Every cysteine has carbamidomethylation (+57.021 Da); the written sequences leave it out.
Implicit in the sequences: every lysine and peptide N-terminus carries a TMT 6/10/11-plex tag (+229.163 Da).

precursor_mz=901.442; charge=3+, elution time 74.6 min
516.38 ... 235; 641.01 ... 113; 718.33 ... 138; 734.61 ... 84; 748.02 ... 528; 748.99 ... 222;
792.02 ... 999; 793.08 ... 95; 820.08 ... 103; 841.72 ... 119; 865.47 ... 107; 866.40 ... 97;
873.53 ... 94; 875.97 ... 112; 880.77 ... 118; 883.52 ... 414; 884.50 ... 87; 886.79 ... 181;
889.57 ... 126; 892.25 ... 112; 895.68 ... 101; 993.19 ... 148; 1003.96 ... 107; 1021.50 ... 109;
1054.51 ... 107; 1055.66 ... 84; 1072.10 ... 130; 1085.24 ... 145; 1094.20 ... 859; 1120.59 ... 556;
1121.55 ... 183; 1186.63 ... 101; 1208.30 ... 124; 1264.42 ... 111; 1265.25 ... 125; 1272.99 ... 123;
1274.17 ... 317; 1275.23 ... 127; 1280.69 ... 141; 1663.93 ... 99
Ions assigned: y4 at 516.38, y6 at 718.33, y9 at 1021.50, y10 at 1120.59, y18 2+ at 1072.10, y20 2+ at 1186.63, b5 at 883.52, b10 2+ at 734.61, b11 2+ at 792.02, b12 2+ at 841.72, b15 2+ at 993.19, b17 2+ at 1094.20, b19 2+ at 1208.30, b5-H2O at 865.47, b13-H2O 2+ at 875.97, b17-H2O 2+ at 1085.24, y15 or b12-H2O at 1663.93, prec-H2O 3+ at 895.68, b5 13C at 884.50, y10 13C at 1121.55
Best hit: TTQWHRPSLMDVSSESDNNIR (0.99)
Modifications: only the fixed ones | Elemental formula: C110[13C]4H181N34[15N]O39S | Intensity explained: 62% | Bonds covered: 9 of 20 | From protein: E3 ubiquitin-protein ligase NEDD4-like (NEDD4L, Q96PU5) | Order taken from the database: T2-Q3, W4-H5, R6-M10, S13-E15, S16-D17, I20-R21

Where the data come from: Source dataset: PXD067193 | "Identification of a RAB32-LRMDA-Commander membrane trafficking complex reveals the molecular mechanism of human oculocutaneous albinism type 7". Species of origin: Homo sapiens. Recorded for this sample: material: GFP-trap pulldown from cultured cells; treatment: GFP-trap pull-down; method: TMT 10plex, high-pH fractionated, SPS-MS3, Proteome Discoverer result file. Digestion was done with trypsin. Fragmented using CID. Fragment m/z values are accurate only to about 0.5.